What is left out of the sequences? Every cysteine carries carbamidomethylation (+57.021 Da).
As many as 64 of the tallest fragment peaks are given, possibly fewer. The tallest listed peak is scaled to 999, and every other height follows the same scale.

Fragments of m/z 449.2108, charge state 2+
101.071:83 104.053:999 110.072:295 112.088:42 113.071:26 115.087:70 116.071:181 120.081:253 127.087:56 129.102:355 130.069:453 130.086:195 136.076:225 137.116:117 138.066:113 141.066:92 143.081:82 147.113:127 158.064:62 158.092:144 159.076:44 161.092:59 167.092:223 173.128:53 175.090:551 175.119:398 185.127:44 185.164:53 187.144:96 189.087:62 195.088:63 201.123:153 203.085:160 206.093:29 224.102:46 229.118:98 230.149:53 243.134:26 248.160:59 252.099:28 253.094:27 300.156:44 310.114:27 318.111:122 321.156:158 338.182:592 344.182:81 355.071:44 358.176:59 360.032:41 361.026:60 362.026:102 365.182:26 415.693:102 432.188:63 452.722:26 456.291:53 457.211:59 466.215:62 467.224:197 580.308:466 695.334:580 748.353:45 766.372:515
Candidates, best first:
  MADIEYR (confidence 99%)
Modifications: none
Chemical formula: C38H60N10O13S
Monoisotopic mass: 896.4062 Da
Mass error: +0.9 ppm
Matched intensity: 56%
Backbone bonds with an ion: 6 of 6
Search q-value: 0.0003
Protein match: Replication factor C subunit 5 (RFC5, P40937)
Location: 305-311
Taxon: Homo sapiens
Observed mass: 896.407 Da
Peak annotations:
imm M: 104.053
imm R-17: 112.088
imm Y: 136.076
y1-17: 158.092
a2: 175.090
y1: 175.119
internal-DI-28: 201.123
b2: 203.085
internal-DI: 229.118
internal-IE: 243.134
internal-ADI: 300.156
b3: 318.111
y2-17: 321.156
y2: 338.182
y3: 467.224
y4: 580.308
y5: 695.334
y6: 766.372

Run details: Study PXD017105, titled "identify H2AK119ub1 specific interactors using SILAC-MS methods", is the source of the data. The sample was sourced from Homo sapiens. enzyme=trypsin. Spectra from Q Exactive, fragmentation method HCD.